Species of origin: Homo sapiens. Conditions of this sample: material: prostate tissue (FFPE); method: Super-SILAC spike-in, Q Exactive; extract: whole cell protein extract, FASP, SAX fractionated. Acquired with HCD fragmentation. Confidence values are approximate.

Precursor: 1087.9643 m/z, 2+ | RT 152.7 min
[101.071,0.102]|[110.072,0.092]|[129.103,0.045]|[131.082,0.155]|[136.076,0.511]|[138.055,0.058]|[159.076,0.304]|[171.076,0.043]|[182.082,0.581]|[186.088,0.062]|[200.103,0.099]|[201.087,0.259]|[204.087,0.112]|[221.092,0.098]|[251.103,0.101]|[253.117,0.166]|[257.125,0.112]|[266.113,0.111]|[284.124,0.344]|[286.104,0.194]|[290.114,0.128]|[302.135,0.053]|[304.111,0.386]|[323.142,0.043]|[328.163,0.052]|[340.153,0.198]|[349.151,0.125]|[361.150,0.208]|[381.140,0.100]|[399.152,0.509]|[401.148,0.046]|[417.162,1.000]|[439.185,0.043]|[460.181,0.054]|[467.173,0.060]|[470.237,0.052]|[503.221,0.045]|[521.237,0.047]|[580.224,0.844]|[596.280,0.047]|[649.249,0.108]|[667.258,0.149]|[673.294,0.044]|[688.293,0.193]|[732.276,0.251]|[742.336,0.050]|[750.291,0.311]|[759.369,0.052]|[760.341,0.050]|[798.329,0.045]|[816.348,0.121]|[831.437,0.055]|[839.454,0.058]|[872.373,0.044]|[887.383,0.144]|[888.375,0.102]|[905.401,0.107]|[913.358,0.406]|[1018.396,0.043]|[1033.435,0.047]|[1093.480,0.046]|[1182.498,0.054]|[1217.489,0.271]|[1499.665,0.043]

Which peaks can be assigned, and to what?
417.162 -> b4+, 580.224 -> b5+, 182.082 -> y1+, 136.076 -> immonium Y, 399.152 -> b4-H2O+, 913.358 -> b8-H2O+, 304.111 -> internal STD, 284.124 -> b3-H2O+, 750.291 -> b7-H2O+, 159.076 -> internal SA, 1217.489 -> b11+, 201.087 -> b2+, 340.153 -> y3+, 286.104 -> internal STD-H2O, 688.293 -> y6+, 253.117 -> y2+, 131.082 -> internal SA-CO, 667.258 -> b6+, 887.383 -> y8+, 349.151 -> internal QGY, 816.348 -> y7+, 257.125 -> internal QQ, 649.249 -> b6-H2O+, 101.071 -> immonium Q, 251.103 -> internal YS, 200.103 -> internal QA, 221.092 -> internal GY, 186.088 -> internal QG, 302.135 -> b3+, 328.163 -> internal AQQ, 798.329 -> y7-H2O+, 503.221 -> y4+, 439.185 -> internal STYS, 1018.396 -> b9+

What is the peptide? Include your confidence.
{"[Acetyl]-ASTDYSTYSQAAAQQGYSAY": 0.99}

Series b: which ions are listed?
b2, b3, b4, b5, b6, b9 and b11.